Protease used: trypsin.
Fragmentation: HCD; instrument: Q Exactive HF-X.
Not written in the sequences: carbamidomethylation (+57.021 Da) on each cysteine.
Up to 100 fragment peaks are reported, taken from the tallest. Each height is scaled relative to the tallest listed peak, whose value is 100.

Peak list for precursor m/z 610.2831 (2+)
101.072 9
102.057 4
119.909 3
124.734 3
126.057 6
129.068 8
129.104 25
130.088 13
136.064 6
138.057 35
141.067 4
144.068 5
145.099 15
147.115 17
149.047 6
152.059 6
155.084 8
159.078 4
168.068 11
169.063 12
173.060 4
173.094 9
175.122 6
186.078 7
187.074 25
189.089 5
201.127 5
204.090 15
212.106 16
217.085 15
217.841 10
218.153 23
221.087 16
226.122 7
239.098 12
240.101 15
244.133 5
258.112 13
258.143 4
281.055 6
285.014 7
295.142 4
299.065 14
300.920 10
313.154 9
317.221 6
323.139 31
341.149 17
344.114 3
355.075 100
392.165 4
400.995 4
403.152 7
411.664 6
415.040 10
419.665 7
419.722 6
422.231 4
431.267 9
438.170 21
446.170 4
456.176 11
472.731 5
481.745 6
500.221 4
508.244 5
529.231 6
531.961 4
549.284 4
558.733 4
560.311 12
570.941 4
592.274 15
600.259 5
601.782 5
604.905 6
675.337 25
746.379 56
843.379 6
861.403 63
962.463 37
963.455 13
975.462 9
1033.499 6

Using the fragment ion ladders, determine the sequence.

With a charge of 2+, the precursor at m/z 610.2831 amounts to 1218.552 Da as a neutral molecule.

The y series is read from the C-terminus and starts from water plus a proton (19.018):
y1 147.115: +128.097 = K
y2 218.153: +71.038 = A
y3 317.221: +99.068 = V
y4 431.267: +114.046 = N
y5 560.311: +129.044 = E
y6 675.337: +115.026 = D
y7 746.379: +71.042 = A
y8 861.403: +115.024 = D
y9 962.463: +101.060 = T
y10 1033.499: +71.036 = A
Difference between MH+ and the last y ion: 186.06 = a gap, perhaps W, or A + D, or E + G

Series: b; read from: N-terminus; start: a proton (1.007):
b 187.074: +186.067 = a gap, perhaps W, or A + D, or E + G
b 258.112: +71.038 = A

Sequence with mass gaps: (186.067 Da)ATDADENVAK.

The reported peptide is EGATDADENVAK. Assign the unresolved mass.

The gap of 186.067 is EG, calculated 186.064.
The peptide's calculated mass is 1218.536 Da.

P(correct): 99%
Assigned peaks:
m/z 147.12: y1
m/z 218.15: y2
m/z 317.22: y3
m/z 431.27: y4
m/z 560.31: y5
m/z 675.34: y6
m/z 746.38: y7
m/z 861.40: y8
m/z 962.46: y9
m/z 1033.50: y10
m/z 187.07: b2
m/z 258.11: b3
m/z 129.10: y1-H2O
m/z 130.09: y1-NH3
m/z 201.13: y2-NH3
m/z 472.73: y9-H2O 2+
m/z 508.24: y10-H2O 2+
m/z 169.06: b2-H2O
m/z 240.10: b3-H2O
m/z 341.15: b4-H2O
m/z 456.18: b5-H2O
m/z 102.06: a1
m/z 159.08: a2
m/z 403.15: int TDAD